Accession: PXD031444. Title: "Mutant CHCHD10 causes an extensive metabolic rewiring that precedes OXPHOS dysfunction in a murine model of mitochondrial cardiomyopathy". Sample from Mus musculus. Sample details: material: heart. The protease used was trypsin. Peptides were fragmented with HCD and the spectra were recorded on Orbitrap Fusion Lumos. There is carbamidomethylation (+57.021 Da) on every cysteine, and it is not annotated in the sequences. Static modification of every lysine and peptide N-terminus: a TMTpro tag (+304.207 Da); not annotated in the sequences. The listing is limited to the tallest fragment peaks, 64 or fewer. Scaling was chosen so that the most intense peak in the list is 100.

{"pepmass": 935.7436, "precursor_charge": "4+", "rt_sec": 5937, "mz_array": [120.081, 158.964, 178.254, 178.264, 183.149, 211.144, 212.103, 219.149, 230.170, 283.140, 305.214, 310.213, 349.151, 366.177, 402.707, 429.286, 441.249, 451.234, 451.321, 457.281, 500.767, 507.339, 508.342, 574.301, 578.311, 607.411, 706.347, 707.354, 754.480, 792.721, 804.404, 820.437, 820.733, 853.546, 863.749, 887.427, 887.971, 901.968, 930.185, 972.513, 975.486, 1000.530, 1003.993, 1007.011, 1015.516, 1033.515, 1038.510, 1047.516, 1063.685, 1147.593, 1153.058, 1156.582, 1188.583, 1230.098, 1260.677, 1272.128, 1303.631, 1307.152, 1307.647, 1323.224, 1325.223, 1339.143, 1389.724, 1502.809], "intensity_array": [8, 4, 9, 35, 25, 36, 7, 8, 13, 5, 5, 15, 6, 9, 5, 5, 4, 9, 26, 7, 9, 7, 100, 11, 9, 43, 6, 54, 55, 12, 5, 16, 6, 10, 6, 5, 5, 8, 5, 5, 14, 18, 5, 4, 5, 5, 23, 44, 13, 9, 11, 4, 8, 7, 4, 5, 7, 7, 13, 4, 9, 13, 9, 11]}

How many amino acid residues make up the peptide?
A total of 29 residues.

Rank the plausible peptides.
GSEEPPVFLEIHYM[Oxidation]GSPNATEAPLVFVGK
P(correct): 0.99

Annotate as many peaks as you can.
120.081 [imm F]; 183.149 [int(PL-CO)]; 211.144 [int(PL)]; 212.103 [int(PN)]; 283.140 [int(PNA)]; 305.214 [cleaved tag]; 310.213 [int(PLV)]; 441.249 [int(PPVF)]; 451.321 [y1]; 457.281 [int(PVFL)]; 508.342 [y2]; 578.311 [b3]; 607.411 [y3]; 707.354 [b4]; 754.480 [y4]; 804.404 [b5]; 820.437 [b12++]; 853.546 [y5]; 901.968 [b13++]; 975.486 [b14++]; 1000.530 [b7]; 1003.993 [b15++]; 1038.510 [b16-H2O++]; 1047.516 [b16++]; 1063.685 [y7]; 1147.593 [b8]; 1153.058 [b18++]; 1188.583 [b19++]; 1230.098 [b20-H2O++]; 1260.677 [b9]; 1303.631 [b21++]; 1339.143 [b22++]; 1389.724 [b10]; 1502.809 [b11]

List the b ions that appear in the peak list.
b3, b4, b5, b7, b8, b9, b10, b11, b12, b13, b14, b15, b16, b18, b19, b21 and b22.